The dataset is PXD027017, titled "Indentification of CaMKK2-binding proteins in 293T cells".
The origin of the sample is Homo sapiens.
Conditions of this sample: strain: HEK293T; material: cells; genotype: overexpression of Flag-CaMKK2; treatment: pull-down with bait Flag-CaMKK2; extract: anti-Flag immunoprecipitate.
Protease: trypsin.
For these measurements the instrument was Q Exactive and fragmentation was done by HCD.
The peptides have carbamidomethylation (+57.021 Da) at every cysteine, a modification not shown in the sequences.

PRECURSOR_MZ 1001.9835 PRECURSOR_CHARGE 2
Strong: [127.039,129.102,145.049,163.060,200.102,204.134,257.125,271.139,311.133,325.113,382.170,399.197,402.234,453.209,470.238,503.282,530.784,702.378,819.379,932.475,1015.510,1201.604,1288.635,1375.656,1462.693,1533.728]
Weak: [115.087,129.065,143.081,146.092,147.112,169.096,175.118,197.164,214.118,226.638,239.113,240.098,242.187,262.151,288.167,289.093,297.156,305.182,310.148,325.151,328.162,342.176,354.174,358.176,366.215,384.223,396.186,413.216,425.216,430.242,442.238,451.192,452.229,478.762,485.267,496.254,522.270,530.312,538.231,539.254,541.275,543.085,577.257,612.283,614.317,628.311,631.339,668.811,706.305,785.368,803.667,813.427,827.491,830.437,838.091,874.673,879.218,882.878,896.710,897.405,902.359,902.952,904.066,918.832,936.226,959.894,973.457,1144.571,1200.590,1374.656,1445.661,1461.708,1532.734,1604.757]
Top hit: AAQQAASSSGQ(+0.98)GQQAQTPTGK
ID confidence: leaning, 70%
Alternatives: AAQQAASSSGQGQQAQTPTGK selected as M+1 - doubtful, 10%
Either deamidation, or the instrument picked a heavier isotope.
Source protein: Casein kinase I isoform alpha (CSNK1A1, P48729); Species: Homo sapiens
Peak annotations for the leading candidate:
a2 115.087
y1-18 129.102
b2 143.081
y1 147.112
int(AQ) 200.102
y2 204.134
int(QQ) 257.125
b3 271.139
y3 305.182
int(AQQ) 328.162
b4-17 382.170
y4-18 384.223
b4 399.197
y4 402.234
b5-18 452.229
b5-17 453.209
b5 470.238
y5-18 485.267
y5 503.282
b6 541.275
y6-17 614.317
b7 628.311
y6 631.339
y7 702.378
y8 830.437
y10 1015.510
y11 1144.571
y12 1201.604
y13 1288.635
y14 1375.656
y15-17 1445.661
y15 1462.693
y16 1533.728
y17 1604.757